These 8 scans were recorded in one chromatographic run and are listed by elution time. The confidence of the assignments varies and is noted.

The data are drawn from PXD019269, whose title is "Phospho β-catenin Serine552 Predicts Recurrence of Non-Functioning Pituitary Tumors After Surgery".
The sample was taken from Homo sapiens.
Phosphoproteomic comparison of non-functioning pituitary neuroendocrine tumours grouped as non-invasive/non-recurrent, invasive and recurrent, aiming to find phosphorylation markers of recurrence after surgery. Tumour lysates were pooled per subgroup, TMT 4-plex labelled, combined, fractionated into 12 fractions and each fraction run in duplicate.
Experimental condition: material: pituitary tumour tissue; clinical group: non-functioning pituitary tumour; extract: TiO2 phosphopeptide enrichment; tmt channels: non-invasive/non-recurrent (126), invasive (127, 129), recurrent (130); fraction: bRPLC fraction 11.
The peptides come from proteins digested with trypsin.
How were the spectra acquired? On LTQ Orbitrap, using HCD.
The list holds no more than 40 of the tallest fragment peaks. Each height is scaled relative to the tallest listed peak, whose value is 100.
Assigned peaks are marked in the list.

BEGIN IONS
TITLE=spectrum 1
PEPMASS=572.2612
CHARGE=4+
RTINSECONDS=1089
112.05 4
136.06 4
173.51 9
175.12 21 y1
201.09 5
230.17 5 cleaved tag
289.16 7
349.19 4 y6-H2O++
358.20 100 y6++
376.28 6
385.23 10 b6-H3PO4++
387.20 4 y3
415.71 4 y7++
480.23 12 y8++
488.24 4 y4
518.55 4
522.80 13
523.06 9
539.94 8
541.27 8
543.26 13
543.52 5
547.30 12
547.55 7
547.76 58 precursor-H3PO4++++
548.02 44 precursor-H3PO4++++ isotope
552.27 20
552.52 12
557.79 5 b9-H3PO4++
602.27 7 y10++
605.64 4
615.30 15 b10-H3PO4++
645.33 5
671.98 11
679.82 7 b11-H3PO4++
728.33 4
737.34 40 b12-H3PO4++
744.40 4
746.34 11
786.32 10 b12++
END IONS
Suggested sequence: [+229.1629]-ASVRGS[+79.9663]SEEDEDARTPDR 0.55 / [+229.1629]-AS[+79.9663]VRGSSEEDEDARTPDR 0.35 / [+229.1629]-ASVRGSS[+79.9663]EEDEDARTPDR 0.10
Localization is not certain.

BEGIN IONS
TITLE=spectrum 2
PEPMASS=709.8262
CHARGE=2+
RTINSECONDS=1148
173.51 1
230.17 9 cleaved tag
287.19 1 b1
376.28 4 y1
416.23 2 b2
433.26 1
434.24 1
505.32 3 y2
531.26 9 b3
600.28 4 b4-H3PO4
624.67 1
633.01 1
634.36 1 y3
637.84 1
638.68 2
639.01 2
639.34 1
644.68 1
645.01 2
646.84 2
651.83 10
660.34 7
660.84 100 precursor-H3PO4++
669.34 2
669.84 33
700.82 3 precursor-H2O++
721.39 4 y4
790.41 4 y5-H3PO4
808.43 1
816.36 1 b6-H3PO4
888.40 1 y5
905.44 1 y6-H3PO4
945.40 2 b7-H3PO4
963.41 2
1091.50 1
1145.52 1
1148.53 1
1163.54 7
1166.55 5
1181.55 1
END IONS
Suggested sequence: [+229.1629]-GEDS[+79.9663]SEEK[+229.1629] 0.98
Explained intensity: 63% | Bonds covered: 7 of 7

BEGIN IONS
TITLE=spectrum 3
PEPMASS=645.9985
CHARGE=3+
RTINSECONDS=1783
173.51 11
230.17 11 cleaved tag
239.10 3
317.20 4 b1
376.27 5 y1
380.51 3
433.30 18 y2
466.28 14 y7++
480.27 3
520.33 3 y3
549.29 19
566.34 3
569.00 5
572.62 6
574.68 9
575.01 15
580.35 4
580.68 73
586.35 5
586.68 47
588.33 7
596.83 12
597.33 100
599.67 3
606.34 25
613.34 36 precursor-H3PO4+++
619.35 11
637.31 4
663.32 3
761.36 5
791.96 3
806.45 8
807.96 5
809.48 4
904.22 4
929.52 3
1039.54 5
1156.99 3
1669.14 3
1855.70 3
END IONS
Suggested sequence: [+229.1629]-SRVS[+79.9663]VS[+79.9663]PGRTSGK[+229.1629] 0.80

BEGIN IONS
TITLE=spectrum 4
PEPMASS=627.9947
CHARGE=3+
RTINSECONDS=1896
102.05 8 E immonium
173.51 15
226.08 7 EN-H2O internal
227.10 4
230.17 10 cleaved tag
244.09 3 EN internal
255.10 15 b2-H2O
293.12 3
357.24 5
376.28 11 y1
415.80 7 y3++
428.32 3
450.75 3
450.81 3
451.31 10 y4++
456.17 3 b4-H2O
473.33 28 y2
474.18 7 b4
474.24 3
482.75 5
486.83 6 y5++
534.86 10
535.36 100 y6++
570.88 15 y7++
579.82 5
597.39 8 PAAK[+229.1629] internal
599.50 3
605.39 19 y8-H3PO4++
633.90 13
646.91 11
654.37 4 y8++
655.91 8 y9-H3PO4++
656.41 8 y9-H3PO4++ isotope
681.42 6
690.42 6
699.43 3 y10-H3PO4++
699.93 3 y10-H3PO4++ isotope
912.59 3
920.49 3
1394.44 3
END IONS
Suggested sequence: [+42.0106]-TENSTS[+79.9663]APAAK[+229.1629]PK[+229.1629] 0.98
Explained intensity: 72% | Bonds covered: 9 of 12

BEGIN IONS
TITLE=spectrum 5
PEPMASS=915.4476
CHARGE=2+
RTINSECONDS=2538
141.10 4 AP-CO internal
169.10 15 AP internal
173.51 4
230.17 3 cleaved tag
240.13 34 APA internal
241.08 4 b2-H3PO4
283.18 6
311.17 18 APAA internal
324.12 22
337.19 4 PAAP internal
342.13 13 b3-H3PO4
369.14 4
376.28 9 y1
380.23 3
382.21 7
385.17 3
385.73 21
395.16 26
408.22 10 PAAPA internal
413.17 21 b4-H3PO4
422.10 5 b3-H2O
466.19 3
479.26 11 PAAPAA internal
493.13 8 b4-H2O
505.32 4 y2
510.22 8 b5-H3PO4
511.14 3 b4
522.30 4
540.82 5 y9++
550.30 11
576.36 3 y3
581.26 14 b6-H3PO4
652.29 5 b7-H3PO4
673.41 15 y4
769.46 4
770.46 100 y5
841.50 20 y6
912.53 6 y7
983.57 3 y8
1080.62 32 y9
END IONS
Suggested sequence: [+42.0106]-S[+79.9663]ETAPAAPAAAPPAEK[+229.1629] 0.90 / [+42.0106]-SET[+79.9663]APAAPAAAPPAEK[+229.1629] 0.10
Localization is not certain.
Explained intensity: 76% | Bonds covered: 10 of 15

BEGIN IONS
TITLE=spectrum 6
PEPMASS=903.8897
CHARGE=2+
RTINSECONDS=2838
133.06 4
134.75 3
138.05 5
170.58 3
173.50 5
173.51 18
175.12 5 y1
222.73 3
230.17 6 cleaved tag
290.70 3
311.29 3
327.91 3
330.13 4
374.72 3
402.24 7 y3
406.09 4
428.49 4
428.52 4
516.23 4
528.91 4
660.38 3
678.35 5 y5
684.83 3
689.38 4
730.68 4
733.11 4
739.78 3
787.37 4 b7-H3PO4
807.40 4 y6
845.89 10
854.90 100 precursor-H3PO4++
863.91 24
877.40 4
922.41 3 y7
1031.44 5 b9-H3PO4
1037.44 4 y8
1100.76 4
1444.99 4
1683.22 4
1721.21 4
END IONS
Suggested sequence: [+229.1629]-GSGTAS[+79.9663]DDEFENLR 0.60 / [+229.1629]-GSGT[+79.9663]ASDDEFENLR 0.15 / [+229.1629]-GS[+79.9663]GTASDDEFENLR 0.10
Localization is not certain.

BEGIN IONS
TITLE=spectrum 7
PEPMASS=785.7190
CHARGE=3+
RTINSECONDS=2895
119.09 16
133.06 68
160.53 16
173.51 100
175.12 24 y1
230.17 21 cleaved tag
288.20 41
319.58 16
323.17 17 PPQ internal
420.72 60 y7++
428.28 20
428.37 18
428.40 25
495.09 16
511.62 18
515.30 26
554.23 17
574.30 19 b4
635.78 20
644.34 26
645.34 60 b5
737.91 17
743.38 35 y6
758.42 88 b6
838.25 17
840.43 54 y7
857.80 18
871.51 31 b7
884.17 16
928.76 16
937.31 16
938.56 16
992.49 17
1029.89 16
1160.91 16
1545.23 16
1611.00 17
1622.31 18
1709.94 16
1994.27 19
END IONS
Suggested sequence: [+229.1629]-AGTDALLSTSTST[+79.9663]PPQQNTR 0.25 / [+229.1629]-AGTDALLSTSTS[+79.9663]TPPQQNTR 0.20 / [+229.1629]-AGTDALLS[+79.9663]TSTSTPPQQNTR 0.15 / [+229.1629]-AGTDALLSTS[+79.9663]TSTPPQQNTR 0.15
Localization is not certain.

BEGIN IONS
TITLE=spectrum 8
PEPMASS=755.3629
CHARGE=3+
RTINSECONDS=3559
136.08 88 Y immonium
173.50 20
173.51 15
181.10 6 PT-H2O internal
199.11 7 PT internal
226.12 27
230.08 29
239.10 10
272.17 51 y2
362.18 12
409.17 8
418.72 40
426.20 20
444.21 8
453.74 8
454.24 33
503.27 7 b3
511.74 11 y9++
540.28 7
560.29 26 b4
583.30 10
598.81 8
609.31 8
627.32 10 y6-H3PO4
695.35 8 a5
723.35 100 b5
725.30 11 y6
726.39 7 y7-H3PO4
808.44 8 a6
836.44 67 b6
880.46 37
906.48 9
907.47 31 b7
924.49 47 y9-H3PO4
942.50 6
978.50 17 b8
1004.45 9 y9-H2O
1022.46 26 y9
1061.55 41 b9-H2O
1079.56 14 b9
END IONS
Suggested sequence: [+229.1629]-GSEGYLAATYPTVGQTS[+79.9663]PR 0.95
Explained intensity: 65% | Bonds covered: 10 of 18